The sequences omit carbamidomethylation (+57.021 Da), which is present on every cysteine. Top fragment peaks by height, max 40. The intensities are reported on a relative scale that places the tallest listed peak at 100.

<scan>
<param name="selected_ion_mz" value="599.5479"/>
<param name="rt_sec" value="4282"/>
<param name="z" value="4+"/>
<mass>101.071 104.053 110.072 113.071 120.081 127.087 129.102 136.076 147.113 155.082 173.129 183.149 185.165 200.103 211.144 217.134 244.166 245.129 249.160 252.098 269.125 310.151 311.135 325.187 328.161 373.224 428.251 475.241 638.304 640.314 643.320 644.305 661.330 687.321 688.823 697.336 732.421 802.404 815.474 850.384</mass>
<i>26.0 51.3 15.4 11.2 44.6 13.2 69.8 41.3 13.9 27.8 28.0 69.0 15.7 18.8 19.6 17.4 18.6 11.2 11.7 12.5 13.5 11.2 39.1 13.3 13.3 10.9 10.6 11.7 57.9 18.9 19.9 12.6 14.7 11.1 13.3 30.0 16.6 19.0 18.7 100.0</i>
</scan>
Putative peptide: QAQYLGMPINGPFKPDHYRY - 0.90
Elemental formula: C111H159N29O29S
Calculated monoisotopic mass: 2394.1579 Da
Error: +1.9 ppm
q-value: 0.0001
Assigned peaks: 638.304 y4; 850.384 y6; 640.314 y10²⁺; 697.336 y11²⁺; 802.404 y13²⁺; 200.103 b2; 328.161 b3; 661.330 b6; 688.823 y11-NH3²⁺; 310.151 b3-H2O; 311.135 b3-NH3; 643.320 b6-H2O; 644.305 b6-NH3; 101.071 a1; 127.087 int GP-CO; 155.082 int GP; 183.149 int PI-CO; 211.144 int PI; 217.134 int PF-CO; 245.129 int PF; 269.125 int NGP; 325.187 int PIN; 373.224 int PFK; 104.053 Imm-M; 110.072 Imm-H; 120.081 Imm-F; 136.076 Imm-Y

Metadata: The sample comes from Mus musculus. Experimental condition: fraction: SAX fraction pH 3. Protease used: trypsin. Frag. method: HCD.